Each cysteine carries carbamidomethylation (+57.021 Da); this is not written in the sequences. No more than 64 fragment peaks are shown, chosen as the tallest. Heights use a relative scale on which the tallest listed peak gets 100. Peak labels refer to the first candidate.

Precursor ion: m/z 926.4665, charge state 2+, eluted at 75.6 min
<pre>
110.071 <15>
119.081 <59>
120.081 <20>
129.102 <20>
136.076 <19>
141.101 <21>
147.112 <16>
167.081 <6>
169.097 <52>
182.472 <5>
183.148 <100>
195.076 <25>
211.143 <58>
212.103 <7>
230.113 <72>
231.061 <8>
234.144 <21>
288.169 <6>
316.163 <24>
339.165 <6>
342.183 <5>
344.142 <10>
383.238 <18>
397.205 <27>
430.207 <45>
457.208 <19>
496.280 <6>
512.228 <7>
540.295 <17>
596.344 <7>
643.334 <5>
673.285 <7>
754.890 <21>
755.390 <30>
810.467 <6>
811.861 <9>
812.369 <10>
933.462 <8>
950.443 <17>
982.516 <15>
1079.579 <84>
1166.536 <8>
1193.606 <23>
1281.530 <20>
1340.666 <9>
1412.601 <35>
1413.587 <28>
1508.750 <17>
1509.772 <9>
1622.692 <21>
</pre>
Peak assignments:
ion	m/z
y1 +K	147.112
y3 +HV	383.238
y5 +NV	596.344
y7 +TI	810.467
y9 +GD	982.516
y10 +P	1079.579
y10^2	540.295
y11 +N	1193.606
y12 +F	1340.666
y14 +PA	1508.750
y14^2	754.890
b2 +DD	231.061
b3 +I	344.142
b5 +PA	512.228
y1-18	129.102
internal-PAF	316.163
internal-DIPA	397.205
internal-PAFN	430.207
imm. H	110.071
imm. F	120.081
y14^2 isotope	755.390
Best match: DDIPAFNPGDTINVHVK
Chance of being right: 99%
Alternatives: none
Elemental formula: C82H126N22O27
Monoisotopic mass: 1850.9163 Da
Matched intensity: 40%
Backbone bonds with an ion: 10 of 16

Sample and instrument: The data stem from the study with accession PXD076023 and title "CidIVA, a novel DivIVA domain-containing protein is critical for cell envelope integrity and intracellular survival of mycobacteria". Sample conditions: organism: Mycobacterium smegmatis; material: cell lysate immunoprecipitate; treatment: anti-FLAG pull-down; time: 12 h growth. The peptides result from digestion with trypsin. MS2 spectra: HCD, acquired on orbitrap.